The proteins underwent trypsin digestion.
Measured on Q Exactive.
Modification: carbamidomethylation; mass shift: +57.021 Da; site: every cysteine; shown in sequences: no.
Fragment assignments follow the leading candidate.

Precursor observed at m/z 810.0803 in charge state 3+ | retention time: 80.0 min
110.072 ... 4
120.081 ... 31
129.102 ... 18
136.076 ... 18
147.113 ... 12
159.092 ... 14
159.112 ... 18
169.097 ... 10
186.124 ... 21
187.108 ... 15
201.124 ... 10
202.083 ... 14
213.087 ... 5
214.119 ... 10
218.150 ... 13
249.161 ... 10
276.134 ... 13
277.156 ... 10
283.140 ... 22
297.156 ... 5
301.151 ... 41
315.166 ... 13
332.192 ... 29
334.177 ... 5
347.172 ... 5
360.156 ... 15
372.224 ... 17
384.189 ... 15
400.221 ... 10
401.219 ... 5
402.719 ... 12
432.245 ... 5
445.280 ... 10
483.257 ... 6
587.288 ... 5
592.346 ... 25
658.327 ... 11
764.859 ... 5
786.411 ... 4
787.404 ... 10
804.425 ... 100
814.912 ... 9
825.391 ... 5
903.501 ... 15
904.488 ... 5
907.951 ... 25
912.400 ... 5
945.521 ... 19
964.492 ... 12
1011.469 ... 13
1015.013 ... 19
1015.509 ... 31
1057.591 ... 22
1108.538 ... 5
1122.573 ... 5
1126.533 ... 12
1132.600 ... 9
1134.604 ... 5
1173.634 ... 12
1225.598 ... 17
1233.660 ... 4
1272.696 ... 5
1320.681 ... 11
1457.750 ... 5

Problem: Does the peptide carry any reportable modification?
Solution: Modifications to report: none.

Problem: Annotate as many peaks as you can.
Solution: {"immonium H": 110.07, "immonium F": 120.08, "y1-H2O": 129.10, "y1": 147.11, "immonium W": 159.09, "a2": 159.11, "b2-H2O": 169.10, "int NV-CO": 186.12, "b2": 187.11, "y2-NH3": 201.12, "int SN": 202.08, "int PD": 213.09, "int NV": 214.12, "y2": 218.15, "b3-H2O": 283.14, "b3": 301.15, "y3-NH3": 315.17, "y3": 332.19, "int PDF": 360.16, "a4": 372.22, "b4": 400.22, "int TIW": 401.22, "y7++": 402.72, "y4": 445.28, "b5-H2O": 483.26, "int PDFLN": 587.29, "y5": 592.35, "y7-H2O": 786.41, "y7-NH3": 787.40, "y7": 804.43, "y15++": 814.91, "y8": 903.50, "y16++": 907.95, "y17++": 964.49, "y18++": 1015.01, "y18++ isotope": 1015.51, "b10": 1108.54, "y10": 1132.60, "y11": 1233.66, "y12": 1320.68, "y13": 1457.75}

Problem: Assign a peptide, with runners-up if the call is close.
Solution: VSNVTIWGNHSTTQVPDFLNAK
Est. probability: 99%